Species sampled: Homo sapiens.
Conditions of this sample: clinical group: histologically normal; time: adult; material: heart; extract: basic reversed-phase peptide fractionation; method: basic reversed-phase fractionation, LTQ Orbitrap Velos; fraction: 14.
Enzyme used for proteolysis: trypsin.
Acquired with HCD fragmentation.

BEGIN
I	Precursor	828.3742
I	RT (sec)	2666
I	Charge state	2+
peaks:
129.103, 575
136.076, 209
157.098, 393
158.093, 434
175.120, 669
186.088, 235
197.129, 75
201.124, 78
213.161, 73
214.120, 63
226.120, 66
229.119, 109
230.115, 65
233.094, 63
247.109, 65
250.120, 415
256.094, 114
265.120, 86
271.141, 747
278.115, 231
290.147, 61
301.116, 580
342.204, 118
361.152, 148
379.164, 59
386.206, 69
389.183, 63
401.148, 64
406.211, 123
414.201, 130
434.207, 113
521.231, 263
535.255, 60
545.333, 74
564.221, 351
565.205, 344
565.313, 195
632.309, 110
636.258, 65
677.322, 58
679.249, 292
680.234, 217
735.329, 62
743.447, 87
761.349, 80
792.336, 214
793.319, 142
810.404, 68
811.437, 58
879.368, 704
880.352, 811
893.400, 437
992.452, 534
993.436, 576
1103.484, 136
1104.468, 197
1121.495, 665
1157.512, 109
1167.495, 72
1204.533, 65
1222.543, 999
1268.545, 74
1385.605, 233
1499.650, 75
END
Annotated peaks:
- 175.120: y1
- 290.147: y2
- 564.221: y4
- 679.249: y5
- 792.336: y6
- 879.368: y7
- 992.452: y8
- 1121.495: y9
- 1222.543: y10
- 1385.605: y11
- 1499.650: y12
- 157.098: b2
- 271.141: b3
- 434.207: b4
- 535.255: b5
- 158.093: y1-17
- 1103.484: y9-18
- 1104.468: y9-17
- 1204.533: y10-18
- 129.103: a2
- 406.211: a4
- 201.124: internal LS
- 214.120: internal VN
- 229.119: internal ID
- 247.109: internal YT-18
- 250.120: internal NY-28
- 265.120: internal YT
- 278.115: internal NY
- 361.152: internal NYT-18
- 379.164: internal NYT
- 136.076: immonium Y
First choice: GVNYTQ[Deamidated]LSIDNC[Carbamidomethyl]DR, 0.55; else GVNYTQLSIDN[Deamidated]C[Carbamidomethyl]DR, 0.45
The fragments leave the site open.
Source protein: Titin (TTN, Q8WZ42) | Organism: Homo sapiens